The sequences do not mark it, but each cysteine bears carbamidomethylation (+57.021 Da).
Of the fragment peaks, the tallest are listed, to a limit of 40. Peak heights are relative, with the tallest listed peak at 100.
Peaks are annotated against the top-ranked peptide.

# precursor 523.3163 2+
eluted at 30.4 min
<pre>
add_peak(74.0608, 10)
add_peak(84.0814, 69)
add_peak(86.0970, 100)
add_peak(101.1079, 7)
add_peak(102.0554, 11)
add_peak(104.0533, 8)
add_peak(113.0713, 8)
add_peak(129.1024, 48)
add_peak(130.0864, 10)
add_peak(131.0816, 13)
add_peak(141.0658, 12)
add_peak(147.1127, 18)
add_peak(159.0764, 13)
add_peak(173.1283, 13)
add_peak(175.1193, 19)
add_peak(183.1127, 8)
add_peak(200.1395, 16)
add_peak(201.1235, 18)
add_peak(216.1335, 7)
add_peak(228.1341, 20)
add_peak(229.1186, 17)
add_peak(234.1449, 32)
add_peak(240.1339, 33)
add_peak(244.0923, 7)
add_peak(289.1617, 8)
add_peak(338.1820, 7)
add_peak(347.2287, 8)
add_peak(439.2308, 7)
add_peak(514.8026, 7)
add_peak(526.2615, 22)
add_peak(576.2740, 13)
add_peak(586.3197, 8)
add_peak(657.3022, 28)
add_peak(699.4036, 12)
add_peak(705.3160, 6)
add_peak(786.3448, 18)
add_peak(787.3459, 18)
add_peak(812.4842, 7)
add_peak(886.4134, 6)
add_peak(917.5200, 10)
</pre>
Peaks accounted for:
| m/z | ion |
|---|---|
| 86.0970 | imm(L/I) |
| 84.0814 | imm(K-NH3) |
| 129.1024 | y1-H2O+ |
| 234.1449 | y2+ |
| 147.1127 | y1+ |
| 699.4036 | b7+ |
| 102.0554 | imm(E) |
| 130.0864 | y1-NH3+ |
| 74.0608 | imm(T) |
| 347.2287 | y3+ |
| 586.3197 | b6+ |
| 514.8026 | p-NH3++ |
| 216.1335 | y2-H2O+ |
| 812.4842 | b8+ |
| 101.1079 | a1+ |
Sequence: KGETGLLLSK
Reliability: near certain, 99%
Modifications: none | Formula: C46H84N12O15 | Theoretical neutral mass: 1044.6179 Da | Error: +0.1 ppm | Share of listed intensity explained: 50% | Cleavages seen: 4 of 9 | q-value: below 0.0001 | Order not shown by the fragments: K1-L6

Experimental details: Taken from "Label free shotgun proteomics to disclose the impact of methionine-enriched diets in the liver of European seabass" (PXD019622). Sample origin: Dicentrarchus labrax. Sample conditions: material: liver; time: 85 days of feeding. Peptides were produced with trypsin as the protease. The spectra were recorded on Q Exactive.